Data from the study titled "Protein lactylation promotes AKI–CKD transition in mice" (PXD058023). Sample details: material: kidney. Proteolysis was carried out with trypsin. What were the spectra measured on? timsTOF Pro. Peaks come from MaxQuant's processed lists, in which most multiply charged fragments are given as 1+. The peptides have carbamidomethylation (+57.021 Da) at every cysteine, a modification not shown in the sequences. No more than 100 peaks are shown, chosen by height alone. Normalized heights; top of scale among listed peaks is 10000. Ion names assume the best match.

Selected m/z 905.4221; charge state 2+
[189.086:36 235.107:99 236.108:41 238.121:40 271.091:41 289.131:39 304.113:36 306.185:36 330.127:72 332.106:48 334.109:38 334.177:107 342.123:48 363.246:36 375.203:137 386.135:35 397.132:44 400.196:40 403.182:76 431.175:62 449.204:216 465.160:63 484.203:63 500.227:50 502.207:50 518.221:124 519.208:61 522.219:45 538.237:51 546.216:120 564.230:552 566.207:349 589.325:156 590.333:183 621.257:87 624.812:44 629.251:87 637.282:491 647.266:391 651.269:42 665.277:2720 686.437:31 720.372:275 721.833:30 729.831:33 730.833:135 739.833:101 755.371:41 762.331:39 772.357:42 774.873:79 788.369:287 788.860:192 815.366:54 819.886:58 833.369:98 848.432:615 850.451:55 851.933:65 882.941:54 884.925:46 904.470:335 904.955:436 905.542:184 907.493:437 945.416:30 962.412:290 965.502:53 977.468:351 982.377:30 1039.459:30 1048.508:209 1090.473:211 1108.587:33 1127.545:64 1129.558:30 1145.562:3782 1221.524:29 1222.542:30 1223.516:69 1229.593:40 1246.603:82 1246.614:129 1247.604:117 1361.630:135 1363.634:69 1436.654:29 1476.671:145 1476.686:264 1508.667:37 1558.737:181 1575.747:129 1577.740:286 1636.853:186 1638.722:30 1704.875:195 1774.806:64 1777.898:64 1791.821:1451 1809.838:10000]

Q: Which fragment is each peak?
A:
375.203,y3 +AER
589.325,y4 +K(hib)
720.372,y5 +M
848.432,y6 +Q
977.468,y7 +E
1048.508,y8 +A
1145.562,y9 +P
1246.614,y10 +T
1361.630,y11 +D
1476.671,y12 +D
1575.747,y13 +V
788.369,y13 2+
235.107,b2 +AY
334.177,b3 +V
449.204,b4 +D
564.230,b5 +D
665.277,b6 +T
762.331,b7 +P
833.369,b8 +A
962.412,b9 +E
1090.473,b10 +Q
1221.524,b11 +M
1127.545,y9-H2O
1229.593,y10-NH3
729.831,y12-H2O 2+
546.216,b5-H2O
647.266,b6-H2O
815.366,b8-H2O
306.185,a3
637.282,a6
1809.838,p
330.127,int. VDD
332.106,int. DDT
431.175,int. VDDT

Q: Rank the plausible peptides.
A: AYVDDTPAEQMK(hib)AER - highly likely

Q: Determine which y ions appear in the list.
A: y3, y4, y5, y6, y7, y8, y9, y10, y11, y12 and y13.